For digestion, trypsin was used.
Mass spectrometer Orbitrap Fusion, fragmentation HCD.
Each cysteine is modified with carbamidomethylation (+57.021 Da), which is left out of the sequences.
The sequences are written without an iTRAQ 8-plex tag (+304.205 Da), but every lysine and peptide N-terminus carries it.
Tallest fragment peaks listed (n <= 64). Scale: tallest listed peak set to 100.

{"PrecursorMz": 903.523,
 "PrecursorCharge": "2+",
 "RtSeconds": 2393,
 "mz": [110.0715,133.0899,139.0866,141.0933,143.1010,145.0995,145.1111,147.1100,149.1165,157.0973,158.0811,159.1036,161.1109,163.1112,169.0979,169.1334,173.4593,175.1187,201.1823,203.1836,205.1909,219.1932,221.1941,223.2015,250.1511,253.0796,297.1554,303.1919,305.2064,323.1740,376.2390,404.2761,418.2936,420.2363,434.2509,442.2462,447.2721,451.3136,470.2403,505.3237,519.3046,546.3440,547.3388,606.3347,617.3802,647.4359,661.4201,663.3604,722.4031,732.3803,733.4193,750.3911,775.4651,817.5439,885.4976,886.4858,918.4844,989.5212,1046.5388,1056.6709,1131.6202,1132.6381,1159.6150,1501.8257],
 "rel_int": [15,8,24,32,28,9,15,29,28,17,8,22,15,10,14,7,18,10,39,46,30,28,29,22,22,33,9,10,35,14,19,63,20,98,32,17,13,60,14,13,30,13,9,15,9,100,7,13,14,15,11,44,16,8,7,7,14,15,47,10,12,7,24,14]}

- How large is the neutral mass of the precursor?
  With 1.00728 as the proton mass, (m/z − 1.00728) × 2 = 1805.031 Da.

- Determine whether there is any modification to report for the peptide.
  Modifications to report: none.

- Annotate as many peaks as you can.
  451.3136 (y1), 647.4359 (y3), 817.5439 (y5), 1056.6709 (y8), 420.2363 (b1), 519.3046 (b2), 606.3347 (b3), 663.3604 (b4), 750.3911 (b5), 918.4844 (b7), 989.5212 (b8), 1046.5388 (b9), 1159.6150 (b10), 732.3803 (b5-H2O), 1131.6202 (a10), 297.1554 (int. PAAG)

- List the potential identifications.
  DVSGSPAAGIPVK
Certainty: 99%

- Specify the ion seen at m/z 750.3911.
  m/z 750.3911 is due to b5, that is, the first 5 residues (DVSGS), charge 1+.

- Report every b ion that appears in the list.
  b1, b2, b3, b4, b5, b7, b8, b9 and b10.

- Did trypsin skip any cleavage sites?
  No site was missed.